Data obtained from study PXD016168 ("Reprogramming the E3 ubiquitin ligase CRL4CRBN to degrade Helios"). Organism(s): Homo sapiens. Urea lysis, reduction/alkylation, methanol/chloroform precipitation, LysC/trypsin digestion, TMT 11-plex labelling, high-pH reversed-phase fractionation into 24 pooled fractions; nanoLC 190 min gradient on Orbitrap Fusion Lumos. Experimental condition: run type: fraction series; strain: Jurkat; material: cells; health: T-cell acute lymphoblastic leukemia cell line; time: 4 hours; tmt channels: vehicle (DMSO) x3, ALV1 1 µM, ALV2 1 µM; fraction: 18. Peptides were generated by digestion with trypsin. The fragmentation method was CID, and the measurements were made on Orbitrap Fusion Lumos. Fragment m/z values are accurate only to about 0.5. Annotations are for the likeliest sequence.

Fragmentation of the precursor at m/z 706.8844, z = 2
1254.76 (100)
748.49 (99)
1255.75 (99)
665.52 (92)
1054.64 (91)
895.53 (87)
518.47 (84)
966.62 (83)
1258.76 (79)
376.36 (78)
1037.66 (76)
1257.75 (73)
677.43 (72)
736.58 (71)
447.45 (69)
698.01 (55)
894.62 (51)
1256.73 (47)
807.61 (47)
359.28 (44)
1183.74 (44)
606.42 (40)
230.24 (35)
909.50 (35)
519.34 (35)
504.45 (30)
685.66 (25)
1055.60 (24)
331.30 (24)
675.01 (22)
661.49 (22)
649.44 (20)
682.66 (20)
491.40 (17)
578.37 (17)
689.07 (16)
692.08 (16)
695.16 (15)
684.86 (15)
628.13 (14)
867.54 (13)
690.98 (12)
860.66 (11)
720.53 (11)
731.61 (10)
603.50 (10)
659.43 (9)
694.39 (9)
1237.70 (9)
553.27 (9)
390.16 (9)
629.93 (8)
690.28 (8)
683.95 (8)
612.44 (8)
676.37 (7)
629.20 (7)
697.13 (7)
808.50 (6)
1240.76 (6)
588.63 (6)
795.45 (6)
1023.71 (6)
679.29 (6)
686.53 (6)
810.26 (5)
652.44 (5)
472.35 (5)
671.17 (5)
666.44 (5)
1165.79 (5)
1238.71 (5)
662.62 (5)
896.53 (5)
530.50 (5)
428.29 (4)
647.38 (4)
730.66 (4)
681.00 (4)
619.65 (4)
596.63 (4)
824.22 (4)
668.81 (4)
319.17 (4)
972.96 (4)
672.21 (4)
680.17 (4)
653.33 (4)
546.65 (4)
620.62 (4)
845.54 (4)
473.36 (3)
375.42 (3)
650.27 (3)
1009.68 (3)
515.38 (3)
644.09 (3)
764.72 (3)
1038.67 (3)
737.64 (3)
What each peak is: y1 +K[TMT6plex] 376.36 | y2 +A 447.45 | y3 +A 518.47 | y4 +F 665.52 | y5 +A 736.58 | y6 +A 807.61 | y7 +S 894.62 | y8 +C[Carbamidomethyl] 1054.64 | b1 +[TMT6plex]-E 359.28 | b3 +C[Carbamidomethyl]S 606.42 | b4 +A 677.43 | b5 +A 748.49 | b6 +F 895.53 | b7 +A 966.62 | b8 +A 1037.66 | b4-H2O 659.43 | a1 331.30 | a2 491.40 | a3 578.37 | a4 649.44 | a6 867.54 | prec-H2O++ 698.01 | y4 13C 666.44 | y5 13C 737.64 | y6 13C 808.50 | b6 13C 896.53 | b8 13C 1038.67 | y8 13C 1055.60
Peptide call: [TMT6plex]-EC[Carbamidomethyl]SAAFAAK[TMT6plex] - firm, 99%
Formula: C56[13C]8H103N13[15N]2O18S | Calculated monoisotopic mass: 1411.7535 Da | Measured neutral mass: 1411.754 Da | Residues the ladder does not order: none